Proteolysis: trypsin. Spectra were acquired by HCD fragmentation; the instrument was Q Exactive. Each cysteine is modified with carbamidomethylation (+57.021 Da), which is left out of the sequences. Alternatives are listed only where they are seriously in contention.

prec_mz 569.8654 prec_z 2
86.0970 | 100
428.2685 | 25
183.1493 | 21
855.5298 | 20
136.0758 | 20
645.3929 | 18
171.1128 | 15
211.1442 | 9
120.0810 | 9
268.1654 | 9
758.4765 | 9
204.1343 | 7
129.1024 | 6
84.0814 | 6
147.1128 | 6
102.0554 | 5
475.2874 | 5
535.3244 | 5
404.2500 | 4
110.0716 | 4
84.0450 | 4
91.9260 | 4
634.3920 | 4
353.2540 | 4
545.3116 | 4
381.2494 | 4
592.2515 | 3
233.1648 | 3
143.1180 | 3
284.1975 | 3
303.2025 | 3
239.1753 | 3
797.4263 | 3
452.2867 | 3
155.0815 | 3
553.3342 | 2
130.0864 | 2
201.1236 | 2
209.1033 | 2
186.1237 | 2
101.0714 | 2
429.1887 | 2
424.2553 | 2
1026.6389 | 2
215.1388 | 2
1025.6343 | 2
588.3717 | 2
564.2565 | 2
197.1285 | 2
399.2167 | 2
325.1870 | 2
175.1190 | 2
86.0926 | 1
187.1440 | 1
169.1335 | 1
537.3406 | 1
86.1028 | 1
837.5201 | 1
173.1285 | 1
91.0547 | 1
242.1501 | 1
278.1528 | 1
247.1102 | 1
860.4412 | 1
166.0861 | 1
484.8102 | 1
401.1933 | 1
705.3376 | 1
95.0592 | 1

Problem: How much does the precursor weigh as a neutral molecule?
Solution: A neutral mass of 1137.716 Da follows from (m/z − 1.00728) × 2.

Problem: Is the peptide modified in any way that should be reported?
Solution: No reportable modification.

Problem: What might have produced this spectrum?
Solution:
  IGLPLGLATVGK (99%)

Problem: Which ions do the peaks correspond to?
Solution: 84.0814 [immonium K-NH3], 86.0970 [immonium L/I], 129.1024 [y1-H2O], 130.0864 [y1-NH3], 143.1180 [a2], 147.1128 [y1], 171.1128 [b2], 173.1285 [internal TV-CO], 183.1493 [internal LP-CO], 186.1237 [y2-H2O], 201.1236 [internal TV], 204.1343 [y2], 211.1442 [internal LP], 242.1501 [internal GLA], 268.1654 [internal GLP], 284.1975 [b3], 303.2025 [y3], 353.2540 [a4], 381.2494 [b4], 404.2500 [y4], 428.2685 [y9^2], 452.2867 [internal PLGLA], 475.2874 [y5], 484.8102 [y10^2], 553.3342 [internal PLGLAT], 588.3717 [y6], 645.3929 [y7], 758.4765 [y8], 837.5201 [y9-H2O], 855.5298 [y9], 1025.6343 [y11], 1026.6389 [y11 M+1]

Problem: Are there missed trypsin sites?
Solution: None were missed.

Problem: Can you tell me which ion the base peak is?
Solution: m/z 86.0970: immonium L/I, the immonium ion of leucine or isoleucine.

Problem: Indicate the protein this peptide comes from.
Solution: Ribose-phosphate pyrophosphokinase (prs, A3DIQ0, Acetivibrio thermocellus), residues 27 to 38.